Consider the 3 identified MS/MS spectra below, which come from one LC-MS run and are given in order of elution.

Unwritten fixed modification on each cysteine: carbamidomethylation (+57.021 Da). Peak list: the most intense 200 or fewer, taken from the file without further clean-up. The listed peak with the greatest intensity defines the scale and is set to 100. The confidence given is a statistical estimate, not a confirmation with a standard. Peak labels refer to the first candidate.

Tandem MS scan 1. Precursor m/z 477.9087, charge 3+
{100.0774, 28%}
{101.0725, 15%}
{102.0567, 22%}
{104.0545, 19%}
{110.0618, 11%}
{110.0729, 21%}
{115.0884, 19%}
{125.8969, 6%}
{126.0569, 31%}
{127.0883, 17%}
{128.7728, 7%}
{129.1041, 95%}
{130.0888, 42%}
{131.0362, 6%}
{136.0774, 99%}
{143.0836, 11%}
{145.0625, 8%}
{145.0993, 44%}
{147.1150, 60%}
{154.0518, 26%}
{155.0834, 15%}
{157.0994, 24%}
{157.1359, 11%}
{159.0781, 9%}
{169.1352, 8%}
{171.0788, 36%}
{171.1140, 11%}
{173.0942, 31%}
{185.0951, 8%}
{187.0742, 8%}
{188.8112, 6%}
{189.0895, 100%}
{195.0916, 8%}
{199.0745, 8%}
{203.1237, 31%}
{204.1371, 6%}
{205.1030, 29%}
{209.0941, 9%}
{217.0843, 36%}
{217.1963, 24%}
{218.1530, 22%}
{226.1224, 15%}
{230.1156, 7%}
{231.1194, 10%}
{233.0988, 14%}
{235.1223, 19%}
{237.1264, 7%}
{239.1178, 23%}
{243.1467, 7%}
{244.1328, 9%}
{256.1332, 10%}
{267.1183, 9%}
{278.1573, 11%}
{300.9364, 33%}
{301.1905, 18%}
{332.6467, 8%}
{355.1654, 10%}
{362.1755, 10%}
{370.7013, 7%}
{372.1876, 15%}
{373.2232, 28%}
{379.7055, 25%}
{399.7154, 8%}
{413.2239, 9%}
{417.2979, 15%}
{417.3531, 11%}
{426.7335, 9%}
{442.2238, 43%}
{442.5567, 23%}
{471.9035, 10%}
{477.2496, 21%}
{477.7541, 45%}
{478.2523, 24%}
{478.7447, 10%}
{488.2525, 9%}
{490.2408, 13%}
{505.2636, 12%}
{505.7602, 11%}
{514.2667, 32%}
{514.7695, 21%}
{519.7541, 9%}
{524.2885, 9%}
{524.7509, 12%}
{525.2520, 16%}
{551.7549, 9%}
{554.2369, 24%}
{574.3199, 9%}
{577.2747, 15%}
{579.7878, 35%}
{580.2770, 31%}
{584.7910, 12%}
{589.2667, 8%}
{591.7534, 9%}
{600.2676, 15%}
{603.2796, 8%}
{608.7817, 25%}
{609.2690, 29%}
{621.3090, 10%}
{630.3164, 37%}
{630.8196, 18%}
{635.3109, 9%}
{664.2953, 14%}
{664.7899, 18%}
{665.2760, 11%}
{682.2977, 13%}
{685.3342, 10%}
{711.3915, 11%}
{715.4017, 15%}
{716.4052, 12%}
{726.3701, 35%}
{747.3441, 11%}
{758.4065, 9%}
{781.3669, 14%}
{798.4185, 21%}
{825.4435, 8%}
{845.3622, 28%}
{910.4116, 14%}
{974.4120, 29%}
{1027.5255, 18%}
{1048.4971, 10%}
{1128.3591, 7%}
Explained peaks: 147.12 -> y1, 218.15 -> y2, 574.32 -> y5, 711.39 -> y6, 798.42 -> y7, 399.72 -> y7^2+, 1027.53 -> y9, 514.27 -> y9^2+, 579.79 -> y10^2+, 630.32 -> y11^2+, 173.09 -> b2, 129.10 -> y1-H2O, 130.09 -> y1-NH3, 505.26 -> y9-H2O^2+, 621.31 -> y11-H2O^2+, 155.08 -> b2-H2O, 256.13 -> b3-H2O, 145.10 -> a2, 471.90 -> prec-H2O^3+, 101.07 -> imm. Q, 102.06 -> imm. E, 104.05 -> imm. M, 110.07 -> imm. H, 514.77 -> y9^2+ isotope, 630.82 -> y11^2+ isotope
Possible identities:
1. ATTMTQSHENIAK: 99%
Observed mass: 1430.704 Da; Termini: one end was not made by the enzyme

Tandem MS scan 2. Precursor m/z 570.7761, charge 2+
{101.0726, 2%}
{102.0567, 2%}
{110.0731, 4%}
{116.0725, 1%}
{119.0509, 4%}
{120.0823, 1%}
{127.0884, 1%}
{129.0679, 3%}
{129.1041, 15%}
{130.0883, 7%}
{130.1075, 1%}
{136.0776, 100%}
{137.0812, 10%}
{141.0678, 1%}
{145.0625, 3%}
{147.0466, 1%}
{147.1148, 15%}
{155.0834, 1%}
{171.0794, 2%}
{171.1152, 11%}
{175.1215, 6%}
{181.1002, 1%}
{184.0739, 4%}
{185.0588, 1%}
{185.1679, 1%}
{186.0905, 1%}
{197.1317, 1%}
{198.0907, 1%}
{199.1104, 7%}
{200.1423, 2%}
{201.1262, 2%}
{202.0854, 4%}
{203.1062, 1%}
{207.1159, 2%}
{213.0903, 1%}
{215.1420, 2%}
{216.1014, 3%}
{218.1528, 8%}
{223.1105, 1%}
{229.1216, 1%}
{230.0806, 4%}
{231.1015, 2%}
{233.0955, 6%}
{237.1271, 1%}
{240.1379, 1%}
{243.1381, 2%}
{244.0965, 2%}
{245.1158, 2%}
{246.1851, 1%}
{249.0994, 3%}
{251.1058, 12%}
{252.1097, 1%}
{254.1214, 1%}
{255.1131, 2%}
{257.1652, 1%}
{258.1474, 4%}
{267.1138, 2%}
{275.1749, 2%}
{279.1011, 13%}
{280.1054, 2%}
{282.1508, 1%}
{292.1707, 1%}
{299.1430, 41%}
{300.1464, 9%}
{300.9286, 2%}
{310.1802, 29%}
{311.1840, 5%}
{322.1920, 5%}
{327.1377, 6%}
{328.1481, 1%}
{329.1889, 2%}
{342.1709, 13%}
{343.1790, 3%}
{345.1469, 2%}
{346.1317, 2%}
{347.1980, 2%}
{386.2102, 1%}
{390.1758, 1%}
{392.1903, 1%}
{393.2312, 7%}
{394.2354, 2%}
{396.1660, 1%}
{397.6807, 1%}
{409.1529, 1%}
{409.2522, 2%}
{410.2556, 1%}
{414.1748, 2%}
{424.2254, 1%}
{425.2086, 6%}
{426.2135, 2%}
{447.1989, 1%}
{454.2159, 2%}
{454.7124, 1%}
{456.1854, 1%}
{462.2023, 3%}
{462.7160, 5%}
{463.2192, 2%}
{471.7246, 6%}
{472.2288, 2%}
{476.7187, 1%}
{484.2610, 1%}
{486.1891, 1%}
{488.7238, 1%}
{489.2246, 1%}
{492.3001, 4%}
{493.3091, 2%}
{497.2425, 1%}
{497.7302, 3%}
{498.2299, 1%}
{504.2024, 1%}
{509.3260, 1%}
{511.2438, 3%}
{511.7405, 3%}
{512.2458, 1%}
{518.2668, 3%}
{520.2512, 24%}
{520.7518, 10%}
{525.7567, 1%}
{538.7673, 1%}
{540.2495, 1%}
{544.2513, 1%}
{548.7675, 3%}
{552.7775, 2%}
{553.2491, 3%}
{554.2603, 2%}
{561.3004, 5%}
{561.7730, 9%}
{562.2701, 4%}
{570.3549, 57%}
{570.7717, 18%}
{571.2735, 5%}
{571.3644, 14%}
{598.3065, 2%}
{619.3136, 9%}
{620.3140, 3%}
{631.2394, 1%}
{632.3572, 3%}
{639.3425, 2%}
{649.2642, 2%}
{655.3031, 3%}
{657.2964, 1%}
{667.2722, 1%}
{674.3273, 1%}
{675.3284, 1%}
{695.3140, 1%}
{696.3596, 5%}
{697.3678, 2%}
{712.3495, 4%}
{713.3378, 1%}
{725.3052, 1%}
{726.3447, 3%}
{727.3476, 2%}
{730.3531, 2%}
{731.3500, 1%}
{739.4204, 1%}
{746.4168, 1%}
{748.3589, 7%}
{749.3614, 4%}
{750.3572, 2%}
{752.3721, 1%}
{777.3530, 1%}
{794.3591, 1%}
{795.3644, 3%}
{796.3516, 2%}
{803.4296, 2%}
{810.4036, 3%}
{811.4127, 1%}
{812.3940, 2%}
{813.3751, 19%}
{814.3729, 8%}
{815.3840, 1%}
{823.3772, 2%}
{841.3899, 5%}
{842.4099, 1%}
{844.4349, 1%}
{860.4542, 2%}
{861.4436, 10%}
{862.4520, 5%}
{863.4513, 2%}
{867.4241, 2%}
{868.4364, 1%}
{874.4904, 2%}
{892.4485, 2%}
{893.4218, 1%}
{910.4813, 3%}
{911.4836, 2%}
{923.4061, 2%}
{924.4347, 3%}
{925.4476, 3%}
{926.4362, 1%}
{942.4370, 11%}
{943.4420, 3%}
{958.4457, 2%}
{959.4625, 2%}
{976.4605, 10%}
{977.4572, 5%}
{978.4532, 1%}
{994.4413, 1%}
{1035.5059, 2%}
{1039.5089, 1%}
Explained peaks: 147.11 -> y1, 218.15 -> y2, 347.20 -> y3, 484.26 -> y4, 598.31 -> y5, 712.35 -> y6, 841.39 -> y7, 942.44 -> y8, 471.72 -> y8^2+, 520.25 -> y9^2+, 199.11 -> b2, 657.30 -> b6, 794.36 -> b7, 397.68 -> b7^2+, 923.41 -> b8, 462.20 -> b8^2+, 994.44 -> b9, 129.10 -> y1-H2O, 130.09 -> y1-NH3, 200.14 -> y2-H2O, 201.13 -> y2-NH3, 329.19 -> y3-H2O, 695.31 -> y6-NH3, 823.38 -> y7-H2O, 924.43 -> y8-H2O, 462.72 -> y8-H2O^2+, 511.24 -> y9-H2O^2+, 511.74 -> y9-NH3^2+, 181.10 -> b2-H2O, 282.15 -> b3-H2O, 171.12 -> a2, 561.77 -> prec-H2O^2+, 570.77 -> prec^2+, 345.15 -> int(TEN), 102.06 -> imm. E, 110.07 -> imm. H, 130.11 -> y1-H2O isotope, 463.22 -> y8-H2O^2+ isotope, 472.23 -> y8^2+ isotope, 512.25 -> y9-NH3^2+ isotope, 520.75 -> y9^2+ isotope, 562.27 -> prec-H2O^2+ isotope, 571.27 -> prec^2+ isotope, 943.44 -> y8 isotope
Possible identities:
1. TPTENNHEAK: 99%
Observed mass: 1139.538 Da; Termini: one end was not made by the enzyme

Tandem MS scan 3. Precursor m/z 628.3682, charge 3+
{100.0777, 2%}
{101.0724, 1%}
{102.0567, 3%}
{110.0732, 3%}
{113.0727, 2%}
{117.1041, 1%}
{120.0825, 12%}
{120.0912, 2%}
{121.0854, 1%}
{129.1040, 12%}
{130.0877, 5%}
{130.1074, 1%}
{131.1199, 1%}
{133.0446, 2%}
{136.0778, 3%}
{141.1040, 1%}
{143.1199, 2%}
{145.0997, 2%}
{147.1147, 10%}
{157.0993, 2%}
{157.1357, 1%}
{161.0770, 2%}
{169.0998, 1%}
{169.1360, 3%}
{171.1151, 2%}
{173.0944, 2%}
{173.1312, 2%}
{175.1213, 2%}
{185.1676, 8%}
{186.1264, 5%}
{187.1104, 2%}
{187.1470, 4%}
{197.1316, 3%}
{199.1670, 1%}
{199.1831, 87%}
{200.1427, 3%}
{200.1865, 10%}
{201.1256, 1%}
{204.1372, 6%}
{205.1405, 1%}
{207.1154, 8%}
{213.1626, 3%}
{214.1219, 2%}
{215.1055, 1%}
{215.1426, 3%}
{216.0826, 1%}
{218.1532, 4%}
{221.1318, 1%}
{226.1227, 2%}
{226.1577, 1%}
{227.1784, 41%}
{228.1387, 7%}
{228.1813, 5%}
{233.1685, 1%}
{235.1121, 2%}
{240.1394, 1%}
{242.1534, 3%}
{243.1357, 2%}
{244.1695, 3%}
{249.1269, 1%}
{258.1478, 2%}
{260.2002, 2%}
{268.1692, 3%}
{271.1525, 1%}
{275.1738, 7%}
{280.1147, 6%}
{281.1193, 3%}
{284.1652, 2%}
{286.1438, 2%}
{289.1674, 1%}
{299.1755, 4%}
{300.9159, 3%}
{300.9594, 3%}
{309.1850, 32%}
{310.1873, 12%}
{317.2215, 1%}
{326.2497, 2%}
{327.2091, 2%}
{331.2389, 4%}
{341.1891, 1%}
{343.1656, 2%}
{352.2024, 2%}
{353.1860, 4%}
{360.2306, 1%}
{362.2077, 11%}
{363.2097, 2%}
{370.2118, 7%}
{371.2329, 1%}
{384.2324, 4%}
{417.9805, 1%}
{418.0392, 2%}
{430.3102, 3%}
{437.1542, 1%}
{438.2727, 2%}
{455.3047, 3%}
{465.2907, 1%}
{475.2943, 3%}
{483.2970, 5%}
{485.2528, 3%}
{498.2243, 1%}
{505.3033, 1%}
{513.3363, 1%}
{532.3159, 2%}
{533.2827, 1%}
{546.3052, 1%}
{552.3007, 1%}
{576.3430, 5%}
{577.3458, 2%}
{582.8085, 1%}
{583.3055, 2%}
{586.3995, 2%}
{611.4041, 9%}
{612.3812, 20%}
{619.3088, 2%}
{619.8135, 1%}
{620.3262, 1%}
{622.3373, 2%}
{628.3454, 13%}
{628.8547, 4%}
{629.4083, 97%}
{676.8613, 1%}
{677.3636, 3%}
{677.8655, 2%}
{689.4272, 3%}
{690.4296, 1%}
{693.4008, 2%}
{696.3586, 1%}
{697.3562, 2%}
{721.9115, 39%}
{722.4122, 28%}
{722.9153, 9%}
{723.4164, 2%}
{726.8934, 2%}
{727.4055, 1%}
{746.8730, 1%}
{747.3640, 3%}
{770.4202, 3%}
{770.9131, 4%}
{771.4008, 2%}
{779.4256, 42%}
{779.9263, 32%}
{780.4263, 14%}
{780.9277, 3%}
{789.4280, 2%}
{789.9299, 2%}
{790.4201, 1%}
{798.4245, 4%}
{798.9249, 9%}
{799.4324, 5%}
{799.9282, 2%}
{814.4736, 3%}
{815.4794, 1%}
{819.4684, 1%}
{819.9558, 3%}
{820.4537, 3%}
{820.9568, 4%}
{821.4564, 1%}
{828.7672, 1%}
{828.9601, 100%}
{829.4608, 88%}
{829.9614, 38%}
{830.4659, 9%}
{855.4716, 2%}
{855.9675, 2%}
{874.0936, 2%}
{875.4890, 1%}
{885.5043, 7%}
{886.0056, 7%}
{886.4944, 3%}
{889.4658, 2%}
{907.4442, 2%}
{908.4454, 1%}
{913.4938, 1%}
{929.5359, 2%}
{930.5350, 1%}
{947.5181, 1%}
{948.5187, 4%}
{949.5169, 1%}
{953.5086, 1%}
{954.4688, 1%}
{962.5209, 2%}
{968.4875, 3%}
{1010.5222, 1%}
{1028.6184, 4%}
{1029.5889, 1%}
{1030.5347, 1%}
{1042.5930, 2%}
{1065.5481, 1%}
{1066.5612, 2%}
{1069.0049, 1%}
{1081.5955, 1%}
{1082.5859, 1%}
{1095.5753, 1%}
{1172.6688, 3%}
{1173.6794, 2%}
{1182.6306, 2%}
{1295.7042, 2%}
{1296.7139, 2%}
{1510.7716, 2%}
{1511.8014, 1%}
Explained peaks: 147.11 -> y1, 218.15 -> y2, 275.17 -> y3, 362.21 -> y4, 475.29 -> y5, 576.34 -> y6, 689.43 -> y7, 875.49 -> y9, 962.52 -> y10, 1172.67 -> y12, 693.40 -> y14^2+, 721.91 -> y15^2+, 779.43 -> y16^2+, 828.96 -> y17^2+, 885.50 -> y18^2+, 227.18 -> b2, 326.25 -> b3, 129.10 -> y1-H2O, 130.09 -> y1-NH3, 200.14 -> y2-H2O, 201.13 -> y2-NH3, 258.15 -> y3-NH3, 173.09 -> y4-NH3^2+, 770.42 -> y16-H2O^2+, 770.91 -> y16-NH3^2+, 819.96 -> y17-H2O^2+, 199.18 -> a2, 185.17 -> int(IV-CO), 187.11 -> int(VN[+0.9840]-CO), 187.15 -> int(IT-CO), 197.13 -> int(IT-H2O), 213.16 -> int(IV), 215.11 -> int(VN[+0.9840]), 215.14 -> int(IT), 243.14 -> int(EI), 271.15 -> int(GGR), 102.06 -> imm. E, 130.11 -> y1-H2O isotope, 200.19 -> a2 isotope, 228.18 -> b2 isotope, 363.21 -> y4 isotope, 577.35 -> y6 isotope, 690.43 -> y7 isotope, 722.41 -> y15^2+ isotope, 722.92 -> y15^2+ 2nd isotope, 723.42 -> y15^2+ 3rd isotope, 779.93 -> y16^2+ isotope, 780.43 -> y16^2+ 2nd isotope, 780.93 -> y16^2+ 3rd isotope, 820.45 -> y17-H2O^2+ isotope, 820.96 -> y17-H2O^2+ 2nd isotope, 821.46 -> y17-H2O^2+ 3rd isotope, 829.46 -> y17^2+ isotope, 829.96 -> y17^2+ 2nd isotope, 830.47 -> y17^2+ 3rd isotope, 886.01 -> y18^2+ isotope, 1173.68 -> y12 isotope
Possible identities:
1. LIVN[+0.9840]GGRPLSGEITISGAK: 99%
Observed mass: 1882.083 Da

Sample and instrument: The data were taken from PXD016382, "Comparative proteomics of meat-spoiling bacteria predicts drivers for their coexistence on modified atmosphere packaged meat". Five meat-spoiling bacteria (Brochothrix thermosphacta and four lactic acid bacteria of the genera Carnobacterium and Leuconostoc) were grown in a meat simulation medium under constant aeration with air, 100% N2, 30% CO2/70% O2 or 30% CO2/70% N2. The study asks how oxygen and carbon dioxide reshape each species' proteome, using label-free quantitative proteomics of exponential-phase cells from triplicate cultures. Recorded for this sample: material: bacterial cells; medium: meat simulation medium; time: exponential growth phase. Protein digestion was performed with trypsin. Mass spectrometer: Q Exactive HF-X. Fragmentation method: HCD.